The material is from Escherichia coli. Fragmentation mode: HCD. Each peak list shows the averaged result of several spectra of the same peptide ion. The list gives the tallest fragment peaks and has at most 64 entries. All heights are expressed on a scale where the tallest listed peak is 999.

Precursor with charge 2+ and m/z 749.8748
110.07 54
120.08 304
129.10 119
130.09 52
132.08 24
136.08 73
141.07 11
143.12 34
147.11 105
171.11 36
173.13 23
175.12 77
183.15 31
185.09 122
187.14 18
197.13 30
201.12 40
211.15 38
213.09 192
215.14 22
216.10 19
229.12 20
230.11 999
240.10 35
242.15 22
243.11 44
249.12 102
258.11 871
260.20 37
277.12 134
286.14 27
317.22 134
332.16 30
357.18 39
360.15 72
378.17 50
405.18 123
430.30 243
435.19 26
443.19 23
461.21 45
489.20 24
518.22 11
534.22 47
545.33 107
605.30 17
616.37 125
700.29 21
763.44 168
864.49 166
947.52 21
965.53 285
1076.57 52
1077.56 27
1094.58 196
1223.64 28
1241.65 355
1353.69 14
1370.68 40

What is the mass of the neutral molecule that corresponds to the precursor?
M = (m/z − 1.00728) × 2 = 1497.735 Da.

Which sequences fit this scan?
#1 [Carbamidomethyl]-AEFETTFADLGLK (prob. 90%)
#2 AE[Carbamidomethyl]FETTFADLGLK (prob. 5%)
The peaks do not settle the modification site.

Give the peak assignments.
147.11	y1
260.20	y2
317.22	y3
430.30	y4
545.33	y5
616.37	y6
763.44	y7
864.49	y8
965.53	y9
1094.58	y10
1241.65	y11
1370.68	y12
258.11	b2
405.18	b3
534.22	b4
129.10	y1-18
130.09	y1-17
947.52	y9-18
1076.57	y10-18
1077.56	y10-17
1223.64	y11-18
240.10	b2-18
230.11	a2
143.12	internal LG-28
171.11	internal LG
201.12	internal DL-28
229.12	internal DL
249.12	internal TF
277.12	internal EF
286.14	internal DLG
357.18	internal ADLG
360.15	internal FET-18
378.17	internal FET
435.19	internal TFAD
120.08	immonium F

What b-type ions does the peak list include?
b2, b3 and b4.

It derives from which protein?
ATP-dependent RNA helicase DeaD (deaD, P0A9P6), residues 2 to 14.